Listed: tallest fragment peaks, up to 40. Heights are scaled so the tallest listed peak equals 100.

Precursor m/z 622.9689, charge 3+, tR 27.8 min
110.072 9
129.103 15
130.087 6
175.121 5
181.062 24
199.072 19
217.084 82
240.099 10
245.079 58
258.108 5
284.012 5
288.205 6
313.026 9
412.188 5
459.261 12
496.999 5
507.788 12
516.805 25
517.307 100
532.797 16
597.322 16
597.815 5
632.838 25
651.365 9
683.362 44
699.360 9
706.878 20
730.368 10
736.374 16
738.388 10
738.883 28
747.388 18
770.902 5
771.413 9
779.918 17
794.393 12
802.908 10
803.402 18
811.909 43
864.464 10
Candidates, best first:
- DEEQTAESIKNQM(ox)TVK, probability 0.99
Modified residues: oxidation on M13; Explained intensity: 58%; Neutral mass: 1865.885 Da; Residues whose order the peaks leave open: D1-E2, S8-I9, N11-K16
Assigned peaks:
129.103  y1-H2O
130.087  y1-NH3
217.084  a2
245.079  b2
532.797  y9++
597.322  y10++
632.838  y11++
651.365  y12-CH4SO++
683.362  y12++
736.374  y6
738.388  y13-H2O++
738.883  y13-NH3++
747.388  y13++
779.918  y14-CH4SO++
802.908  y14-H2O++
803.402  y14-NH3++
811.909  y14++
864.464  y7

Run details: Sample origin: Homo sapiens. The protease here was trypsin. These are HCD spectra.